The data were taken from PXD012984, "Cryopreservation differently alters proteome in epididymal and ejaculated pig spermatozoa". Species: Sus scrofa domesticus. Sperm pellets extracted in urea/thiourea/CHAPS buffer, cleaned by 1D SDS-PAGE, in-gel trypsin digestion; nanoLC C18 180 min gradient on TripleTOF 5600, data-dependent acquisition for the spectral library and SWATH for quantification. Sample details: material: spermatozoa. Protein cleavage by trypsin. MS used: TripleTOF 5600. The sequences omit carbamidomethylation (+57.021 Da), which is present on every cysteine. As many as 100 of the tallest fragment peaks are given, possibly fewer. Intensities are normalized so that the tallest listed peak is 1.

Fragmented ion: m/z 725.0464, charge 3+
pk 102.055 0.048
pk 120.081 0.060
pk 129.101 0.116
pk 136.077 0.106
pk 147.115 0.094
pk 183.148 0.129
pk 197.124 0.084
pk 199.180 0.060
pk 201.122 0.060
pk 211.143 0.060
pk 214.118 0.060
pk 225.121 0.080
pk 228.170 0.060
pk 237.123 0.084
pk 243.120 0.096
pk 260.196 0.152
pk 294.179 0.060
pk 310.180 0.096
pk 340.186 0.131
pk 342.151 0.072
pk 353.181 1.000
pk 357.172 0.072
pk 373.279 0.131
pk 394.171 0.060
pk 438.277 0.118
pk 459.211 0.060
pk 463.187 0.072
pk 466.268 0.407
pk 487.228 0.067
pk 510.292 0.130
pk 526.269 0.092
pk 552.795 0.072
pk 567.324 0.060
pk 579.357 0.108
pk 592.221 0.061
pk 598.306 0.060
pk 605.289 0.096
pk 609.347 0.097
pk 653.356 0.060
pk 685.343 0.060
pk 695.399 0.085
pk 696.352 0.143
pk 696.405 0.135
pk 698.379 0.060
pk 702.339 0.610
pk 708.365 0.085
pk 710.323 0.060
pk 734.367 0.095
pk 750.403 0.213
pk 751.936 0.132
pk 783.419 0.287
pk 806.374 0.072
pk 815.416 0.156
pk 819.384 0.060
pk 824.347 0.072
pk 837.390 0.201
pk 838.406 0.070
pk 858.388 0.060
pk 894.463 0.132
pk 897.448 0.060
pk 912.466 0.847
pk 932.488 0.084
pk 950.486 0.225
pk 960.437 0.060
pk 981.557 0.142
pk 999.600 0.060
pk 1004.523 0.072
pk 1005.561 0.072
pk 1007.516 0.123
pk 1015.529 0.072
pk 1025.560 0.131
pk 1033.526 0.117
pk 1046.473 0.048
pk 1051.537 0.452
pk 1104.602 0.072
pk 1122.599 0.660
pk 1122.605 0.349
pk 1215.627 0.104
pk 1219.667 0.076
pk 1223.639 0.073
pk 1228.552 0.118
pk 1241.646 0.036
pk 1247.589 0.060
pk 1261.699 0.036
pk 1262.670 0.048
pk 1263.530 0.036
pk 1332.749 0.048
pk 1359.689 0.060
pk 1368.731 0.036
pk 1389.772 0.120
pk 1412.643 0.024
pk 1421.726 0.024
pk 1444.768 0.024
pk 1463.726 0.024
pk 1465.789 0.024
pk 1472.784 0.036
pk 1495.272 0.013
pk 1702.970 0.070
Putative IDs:
1) VKTYTDELTPIESSVTVYK	99%
Chemical formula: C98H157N21O34
Observed mass: 2172.117 Da
Peak assignments: y1+ +K (147.115); y2+ +Y (310.180); y4+ +TV (510.292); y6+ +SV (696.405); y7+ +S (783.419); y8+ +E (912.466); y9+ +I (1025.560); y10+ +P (1122.605); y11+ +T (1223.639); y13+ +EL (1465.789); b2+ +VK (228.170); b6+ (708.365); b7+ +E (837.390); b8+ +L (950.486); b9+ +T (1051.537); b9++ (526.269); b17++ (932.488); y1-H2O+ (129.101); y6-NH3++ (340.186); y8-H2O+ (894.463); y10-H2O+ (1104.602); y10-H2O++ (552.795); b2-NH3+ (211.143); b7-H2O+ (819.384); b9-H2O+ (1033.526); int(TDEL) (459.211); imm. E (102.055); imm. Y (136.077)